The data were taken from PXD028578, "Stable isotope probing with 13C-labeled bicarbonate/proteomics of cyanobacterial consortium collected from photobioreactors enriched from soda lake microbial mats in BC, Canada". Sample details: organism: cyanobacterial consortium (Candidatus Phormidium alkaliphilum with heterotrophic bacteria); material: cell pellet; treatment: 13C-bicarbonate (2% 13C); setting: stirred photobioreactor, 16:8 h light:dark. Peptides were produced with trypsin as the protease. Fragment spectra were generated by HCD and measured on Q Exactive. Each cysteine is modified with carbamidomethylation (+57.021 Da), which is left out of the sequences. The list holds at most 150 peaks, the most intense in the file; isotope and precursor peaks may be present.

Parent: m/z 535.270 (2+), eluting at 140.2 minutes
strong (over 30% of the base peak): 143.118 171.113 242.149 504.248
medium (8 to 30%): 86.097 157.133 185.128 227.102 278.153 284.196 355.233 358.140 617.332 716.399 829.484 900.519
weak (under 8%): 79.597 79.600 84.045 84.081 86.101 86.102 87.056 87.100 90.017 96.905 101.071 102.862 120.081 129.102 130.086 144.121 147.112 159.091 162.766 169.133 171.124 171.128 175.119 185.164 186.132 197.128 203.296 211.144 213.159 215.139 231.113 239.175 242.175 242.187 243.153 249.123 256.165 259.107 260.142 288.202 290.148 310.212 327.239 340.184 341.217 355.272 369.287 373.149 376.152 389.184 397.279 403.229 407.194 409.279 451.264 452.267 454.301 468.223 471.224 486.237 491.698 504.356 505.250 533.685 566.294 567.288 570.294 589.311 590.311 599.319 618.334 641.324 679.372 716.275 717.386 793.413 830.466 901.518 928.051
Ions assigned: y1 +R at 175.119 | y2 +L at 288.202 | y3 +Y at 451.264 | y4 +D at 566.294 | y5 +L at 679.372 | y6 +N at 793.413 | b4 at 504.248 | b2-H2O at 259.107 | b3-H2O at 373.149 | b4-H2O at 486.237 | a2 at 249.123 | imm E-H2O at 84.045 | imm L/I at 86.097 | imm N at 87.056 | imm F at 120.081 | y3 13C at 452.267 | b4 13C at 505.250
Matches:
1) EFNLDYLR (confident, 98%)
PTMs: none | Monoisotopic mass: 1068.5240 Da | Explained intensity: 25% | Backbone bonds with an ion: 6 of 7 | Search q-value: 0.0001
Looks chimeric with: AVALVIPEMK, 2+, precursor 535.82. Ions: y1 at 147.112 | b2 at 171.113 | b3 at 242.149 | y2 at 278.153 | b4 at 355.233 | y3 at 407.194 | b5 at 454.301 | y5 at 617.332 | y6 at 716.399 | y7 at 829.484 | y8 at 900.519